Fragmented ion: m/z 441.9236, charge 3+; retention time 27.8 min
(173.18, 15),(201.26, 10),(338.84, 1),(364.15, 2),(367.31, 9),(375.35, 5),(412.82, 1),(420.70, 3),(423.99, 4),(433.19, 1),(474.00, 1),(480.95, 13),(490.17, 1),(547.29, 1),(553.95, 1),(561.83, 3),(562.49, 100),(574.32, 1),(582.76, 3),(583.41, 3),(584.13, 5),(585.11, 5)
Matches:
#1 SLYNLGGSK(tmt)R: very high, 99%
Chemical formula: C55[13C]4H99N16[15N]O17 | Mass error: -1.5 ppm | Share of listed intensity explained: 82% | Backbone bonds with an ion: 4 of 9 | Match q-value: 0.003 | Protein match: Keratin, type II cytoskeletal 5 (KRT5, P13647)
Peaks accounted for:
- y5²⁺, 367.31
- y6²⁺, 423.99
- y7²⁺, 480.95
- y8²⁺, 562.49
- y8³⁺, 375.35
- b2, 201.26
- a2, 173.18

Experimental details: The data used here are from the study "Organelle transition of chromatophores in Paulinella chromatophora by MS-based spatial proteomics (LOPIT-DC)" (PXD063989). Sample species: Paulinella chromatophora. The sample: material: cells; channels: 10 differential centrifugation fractions plus whole cell lysate. Digest: trypsin. For these measurements the instrument was Orbitrap Fusion Lumos and fragmentation was done by CID. Fragments were measured at unit resolution, so match them within 0.5 m/z.